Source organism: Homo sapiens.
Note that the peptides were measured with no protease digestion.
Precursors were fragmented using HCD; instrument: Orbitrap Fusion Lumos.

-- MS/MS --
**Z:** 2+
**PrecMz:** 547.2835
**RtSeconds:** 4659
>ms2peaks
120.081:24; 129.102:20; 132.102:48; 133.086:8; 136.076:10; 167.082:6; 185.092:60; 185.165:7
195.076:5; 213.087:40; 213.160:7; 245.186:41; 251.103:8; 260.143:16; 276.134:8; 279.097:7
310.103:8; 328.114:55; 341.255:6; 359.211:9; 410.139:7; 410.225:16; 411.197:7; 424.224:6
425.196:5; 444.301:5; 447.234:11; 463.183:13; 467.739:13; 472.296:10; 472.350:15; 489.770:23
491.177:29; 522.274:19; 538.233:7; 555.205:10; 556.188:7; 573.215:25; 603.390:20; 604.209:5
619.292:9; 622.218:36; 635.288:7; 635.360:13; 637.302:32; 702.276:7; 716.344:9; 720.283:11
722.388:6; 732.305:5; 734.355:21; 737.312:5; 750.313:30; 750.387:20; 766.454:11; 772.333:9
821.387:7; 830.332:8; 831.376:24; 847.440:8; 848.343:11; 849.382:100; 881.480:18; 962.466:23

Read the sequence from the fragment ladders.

For the precursor at m/z 547.2835 in charge state 2+, the neutral mass is 1092.552 Da.

Stepping through the y ions from the C-terminus, beginning from water plus a proton (19.018):
y1 132.102: +113.084 = L/I
y2 245.186: +113.084 = L/I
y4 472.350: +227.164 = tentatively K + V, order unknown
y5 603.390: +131.040 = M
y6 766.454: +163.064 = Y
y7 881.480: +115.026 = D
The gap from the last y ion to the whole peptide (MH+) is 212.08, which corresponds to tentatively D + P, order unknown

b ladder from the N-terminus, baseline proton = 1.007:
b2 213.087: +212.080 = tentatively D + P, order unknown
b3 328.114: +115.027 = D
b4 491.177: +163.063 = Y
b5 622.218: +131.041 = M
b6 750.313: +128.095 = K
b7 849.382: +99.069 = V
b8 962.466: +113.084 = L/I
Delta (MH+ - H2O - last b): 113.08 = L/I

These singly charged ions give only part of the sequence: (212.080 Da)DYMKVLL. Each L may be isoleucine.

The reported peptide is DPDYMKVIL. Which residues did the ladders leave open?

212.080 Da is DP, whose residues add up to 212.080.
The peptide's calculated mass is 1092.553 Da.

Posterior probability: 0.99
Fragment matches: 132.102 y1, 136.076 imm Y, 185.092 a2, 185.165 VI-CO internal, 195.076 b2-H2O, 213.087 b2, 213.160 VI internal, 245.186 y2, 251.103 DY-CO internal, 260.143 MK internal, 279.097 DY internal, 310.103 b3-H2O, 328.114 b3, 341.255 KVI internal, 359.211 MKV internal, 410.139 DYM internal, 425.196 b7(2+), 463.183 a4, 472.296 MKVI internal, 472.350 y4, 489.770 y8(2+), 491.177 b4, 522.274 YMKV internal, 538.233 DYMK internal, 603.390 y5, 604.209 b5-H2O, 622.218 b5, 635.288 PDYMK internal, 732.305 b6-H2O, 734.355 PDYMKV internal, 750.313 b6, 766.454 y6, 821.387 a7, 831.376 b7-H2O, 849.382 b7, 881.480 y7, 962.466 b8